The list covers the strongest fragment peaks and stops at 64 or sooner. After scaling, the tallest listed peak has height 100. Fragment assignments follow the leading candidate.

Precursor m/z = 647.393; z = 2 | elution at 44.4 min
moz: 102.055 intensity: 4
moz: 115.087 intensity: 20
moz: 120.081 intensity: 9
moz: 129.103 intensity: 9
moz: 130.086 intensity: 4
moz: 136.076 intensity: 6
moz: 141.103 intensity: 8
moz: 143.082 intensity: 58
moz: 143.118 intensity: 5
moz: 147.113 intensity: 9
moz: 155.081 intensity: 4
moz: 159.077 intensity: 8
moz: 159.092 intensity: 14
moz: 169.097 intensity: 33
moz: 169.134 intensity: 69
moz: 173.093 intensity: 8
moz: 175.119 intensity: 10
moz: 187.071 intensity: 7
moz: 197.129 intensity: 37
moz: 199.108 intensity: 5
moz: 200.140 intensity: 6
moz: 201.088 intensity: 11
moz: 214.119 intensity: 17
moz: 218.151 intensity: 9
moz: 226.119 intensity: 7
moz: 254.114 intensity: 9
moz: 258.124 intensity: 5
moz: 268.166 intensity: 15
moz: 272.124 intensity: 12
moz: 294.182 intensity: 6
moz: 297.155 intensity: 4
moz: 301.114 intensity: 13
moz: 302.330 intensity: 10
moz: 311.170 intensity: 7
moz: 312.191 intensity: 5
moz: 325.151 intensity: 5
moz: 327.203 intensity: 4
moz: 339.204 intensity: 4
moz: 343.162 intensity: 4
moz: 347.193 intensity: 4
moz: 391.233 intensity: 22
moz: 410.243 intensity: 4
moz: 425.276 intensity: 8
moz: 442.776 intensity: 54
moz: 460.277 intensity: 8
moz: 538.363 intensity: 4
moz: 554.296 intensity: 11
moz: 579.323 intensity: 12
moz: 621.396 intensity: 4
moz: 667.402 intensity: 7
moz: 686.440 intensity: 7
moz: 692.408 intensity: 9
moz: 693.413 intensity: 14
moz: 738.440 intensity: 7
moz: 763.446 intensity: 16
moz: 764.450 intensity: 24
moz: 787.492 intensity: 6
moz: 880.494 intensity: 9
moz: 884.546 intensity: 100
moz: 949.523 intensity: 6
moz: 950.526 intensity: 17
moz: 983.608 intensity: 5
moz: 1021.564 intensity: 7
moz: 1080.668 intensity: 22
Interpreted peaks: E immonium 102.055, a2 115.087, y1-H2O 129.103, y1-NH3 130.086, b2 143.082, y1 147.113, y2-H2O 200.140, b3 214.119, y2 218.151, int APV 268.166, int PVP 294.182, b4 311.170, int PTL 312.191, int AAPV 339.204, y3 347.193, b5 410.243, int PTLL 425.276, y8²⁺ 442.776, y4 460.277, int PTLLL 538.363, int PVPTLL 621.396, int PTLLLE 667.402, y6 686.440, y7 787.492, y8 884.546, y9 983.608, y10 1080.668
Peptide matches: {"AAAPVPTLLLEAK": "99%"}
Modified residues: none
Matched intensity: 47%
Cleavages seen: 10 of 12
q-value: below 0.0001

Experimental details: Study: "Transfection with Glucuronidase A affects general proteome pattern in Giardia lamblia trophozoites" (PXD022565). Sample origin: Giardia duodenalis assemblage B. Sample conditions: strain: WBC6; material: trophozoites; genotype: wild type (untransfected); medium: modified TYI-S-33. Enzyme: trypsin. Run on Q Exactive HF, fragmented with HCD.